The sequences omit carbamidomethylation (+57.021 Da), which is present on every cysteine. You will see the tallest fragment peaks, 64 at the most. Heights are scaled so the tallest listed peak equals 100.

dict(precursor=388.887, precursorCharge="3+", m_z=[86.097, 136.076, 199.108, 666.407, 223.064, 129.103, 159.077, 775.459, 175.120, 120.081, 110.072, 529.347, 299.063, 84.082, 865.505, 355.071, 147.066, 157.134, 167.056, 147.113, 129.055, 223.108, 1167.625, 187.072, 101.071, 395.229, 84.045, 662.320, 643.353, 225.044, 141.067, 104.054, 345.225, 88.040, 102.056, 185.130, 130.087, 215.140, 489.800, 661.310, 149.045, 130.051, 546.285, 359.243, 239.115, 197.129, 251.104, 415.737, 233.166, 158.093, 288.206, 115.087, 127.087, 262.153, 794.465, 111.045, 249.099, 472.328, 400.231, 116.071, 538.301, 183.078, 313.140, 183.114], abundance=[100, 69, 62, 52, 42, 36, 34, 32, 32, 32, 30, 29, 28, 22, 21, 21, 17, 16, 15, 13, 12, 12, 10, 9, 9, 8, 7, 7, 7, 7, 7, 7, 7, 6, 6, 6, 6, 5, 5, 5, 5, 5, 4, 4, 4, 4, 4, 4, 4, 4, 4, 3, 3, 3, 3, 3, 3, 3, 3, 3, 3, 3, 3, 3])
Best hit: DALAQHGIALR
Estimated probability: 99%
PTMs: none
Calculated monoisotopic mass: 1163.6411 Da
Intensity explained: 38%
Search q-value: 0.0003
Neutral mass: 1163.639 Da
Annotation: imm(Q-NH3) (84.045), imm(L/I) (86.097), a1 (88.040), imm(Q) (101.071), imm(H) (110.072), y1-NH3 (158.093), a2 (159.077), y1 (175.120), b2 (187.072), y2 (288.206), y3 (359.243), y4 (472.328), y9^2+ (489.800), y5 (529.347), y6 (666.407), y7 (794.465), y8 (865.505)

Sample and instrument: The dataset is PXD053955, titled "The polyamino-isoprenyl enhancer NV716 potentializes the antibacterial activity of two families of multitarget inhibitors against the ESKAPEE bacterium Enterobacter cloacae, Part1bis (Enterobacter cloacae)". The analysed material came from Enterobacter cloacae. The sample: strain: ATCC 23355; material: cell lysate; extract: streptavidin enrichment of click-labelled proteins. Digestion of the proteins employed trypsin. Instrument used: Q Exactive Plus. These are deconvoluted peaks, so an ion of higher charge, the precursor included, can appear at its 1+ m/z.